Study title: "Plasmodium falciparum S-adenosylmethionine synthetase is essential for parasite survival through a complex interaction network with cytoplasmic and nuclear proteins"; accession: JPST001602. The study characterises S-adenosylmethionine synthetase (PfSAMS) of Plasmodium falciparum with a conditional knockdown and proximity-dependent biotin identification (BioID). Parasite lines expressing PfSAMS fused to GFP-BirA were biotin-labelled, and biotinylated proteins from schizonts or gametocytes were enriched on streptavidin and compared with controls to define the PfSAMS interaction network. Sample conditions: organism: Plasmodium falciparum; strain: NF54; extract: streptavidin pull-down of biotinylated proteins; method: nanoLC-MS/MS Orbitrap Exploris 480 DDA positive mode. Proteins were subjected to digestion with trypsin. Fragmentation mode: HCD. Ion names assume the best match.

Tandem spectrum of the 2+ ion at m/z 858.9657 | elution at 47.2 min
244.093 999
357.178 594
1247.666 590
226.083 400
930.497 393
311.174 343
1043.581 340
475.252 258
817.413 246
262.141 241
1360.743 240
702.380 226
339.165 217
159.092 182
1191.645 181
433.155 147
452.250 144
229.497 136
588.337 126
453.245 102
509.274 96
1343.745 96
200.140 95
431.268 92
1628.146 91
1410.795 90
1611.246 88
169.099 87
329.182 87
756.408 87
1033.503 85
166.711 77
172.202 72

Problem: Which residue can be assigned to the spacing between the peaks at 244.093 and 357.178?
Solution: Between the peaks lies a gap of 113.085, matching leucine or isoleucine (L/I), for which the residue mass is 113.084.

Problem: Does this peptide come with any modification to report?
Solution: No modifications to list.

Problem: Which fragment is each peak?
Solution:
  262.141 y2 +DK
  475.252 y4 +NV
  588.337 y5 +I
  702.380 y6 +N
  817.413 y7 +D
  930.497 y8 +I
  1043.581 y9 +L
  1247.666 y11 +GF
  1360.743 y12 +L
  244.093 b2 +EN
  357.178 b3 +I
  226.083 b2-H2O
  339.165 b3-H2O
  452.250 b4-H2O
  509.274 b5-H2O
  329.182 a3
  431.268 int(ILGF)

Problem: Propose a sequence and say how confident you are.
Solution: ENILGFLIDNINVDK [0.99]

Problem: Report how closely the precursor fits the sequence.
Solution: +4.3 ppm, based on a calculated m/z of 858.9620.